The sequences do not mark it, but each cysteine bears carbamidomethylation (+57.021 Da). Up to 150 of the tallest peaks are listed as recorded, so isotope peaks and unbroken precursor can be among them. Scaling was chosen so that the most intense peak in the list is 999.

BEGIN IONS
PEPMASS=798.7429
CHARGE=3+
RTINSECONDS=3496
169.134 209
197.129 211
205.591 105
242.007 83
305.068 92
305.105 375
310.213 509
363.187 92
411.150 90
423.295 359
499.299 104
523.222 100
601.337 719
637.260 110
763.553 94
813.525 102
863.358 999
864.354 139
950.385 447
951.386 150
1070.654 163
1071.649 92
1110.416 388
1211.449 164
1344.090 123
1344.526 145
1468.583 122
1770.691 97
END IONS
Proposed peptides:
1) KVPVLIYLSGLTCSPENCSEK (secure, 99%)
PTMs: only the fixed ones | Elemental formula: C104H172N26O34S2 | Error: +4.1 ppm | Share of listed intensity explained: 68% | Backbone bonds with an ion: 10 of 20 | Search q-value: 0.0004 | From protein: S-formylglutathione hydrolase (SMACR_02251, A0A8S8ZJR2)
Fragment assignments: [(363.19, "y3"), (523.22, "y4"), (637.26, "y5"), (863.36, "y7"), (950.39, "y8"), (1110.42, "y9"), (1211.45, "y10"), (1468.58, "y13"), (813.53, "b7"), (1070.65, "b10"), (169.13, "internal VP-CO"), (197.13, "internal VP"), (310.21, "internal PVL"), (423.30, "internal PVLI"), (864.35, "y7 M+1"), (951.39, "y8 M+1"), (1071.65, "b10 M+1")]

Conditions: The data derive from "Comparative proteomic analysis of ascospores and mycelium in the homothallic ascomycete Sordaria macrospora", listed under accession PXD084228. Species: Sordaria macrospora. Sample details: genotype: wild type; medium: SWG medium. Digestion protease: trypsin. Instrument = Q Exactive HF; fragmentation = HCD.